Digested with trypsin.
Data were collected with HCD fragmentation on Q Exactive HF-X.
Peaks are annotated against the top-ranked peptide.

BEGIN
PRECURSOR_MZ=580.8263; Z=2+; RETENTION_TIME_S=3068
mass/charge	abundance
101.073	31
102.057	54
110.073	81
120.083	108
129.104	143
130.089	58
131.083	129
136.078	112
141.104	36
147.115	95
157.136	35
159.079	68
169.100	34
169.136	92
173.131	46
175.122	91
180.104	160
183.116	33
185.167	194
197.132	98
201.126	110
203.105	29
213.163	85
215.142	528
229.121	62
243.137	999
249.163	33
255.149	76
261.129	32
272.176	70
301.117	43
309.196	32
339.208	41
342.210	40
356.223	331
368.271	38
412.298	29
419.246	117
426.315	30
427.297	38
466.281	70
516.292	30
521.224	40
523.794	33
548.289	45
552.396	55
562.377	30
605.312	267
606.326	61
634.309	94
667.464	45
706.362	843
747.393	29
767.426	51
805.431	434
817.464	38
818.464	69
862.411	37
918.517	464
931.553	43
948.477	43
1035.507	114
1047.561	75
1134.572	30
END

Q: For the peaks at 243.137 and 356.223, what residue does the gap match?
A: The distance between the peaks is 113.086, which fits the residue mass of leucine or isoleucine (L/I), 113.084.

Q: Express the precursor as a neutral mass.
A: The expression (m/z − 1.00728) × 2 evaluates to 1159.638 Da.

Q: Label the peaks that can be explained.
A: 102.057 immonium E, 120.083 immonium F, 131.083 int(TG-CO), 159.079 int(TG), 173.131 int(VT-CO), 175.122 y1, 183.116 int(VT-H2O), 185.167 int(LV-CO), 201.126 int(VT), 213.163 int(LV), 215.142 a2, 243.137 b2, 255.149 y2-NH3, 272.176 y2, 356.223 b3, 419.246 y3, 548.289 y4, 605.312 y5, 706.362 y6, 805.431 y7, 918.517 y8, 1047.561 y9

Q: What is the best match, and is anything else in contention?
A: LELVTGEFPR (confident, 99%)

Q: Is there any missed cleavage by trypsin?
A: Missed sites: 0.

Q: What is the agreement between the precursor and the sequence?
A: With a calculated m/z of 580.8191, the error comes to +12.3 ppm.

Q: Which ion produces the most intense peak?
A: m/z 243.137 is b2: the first 2 residues (LE), charge 1+.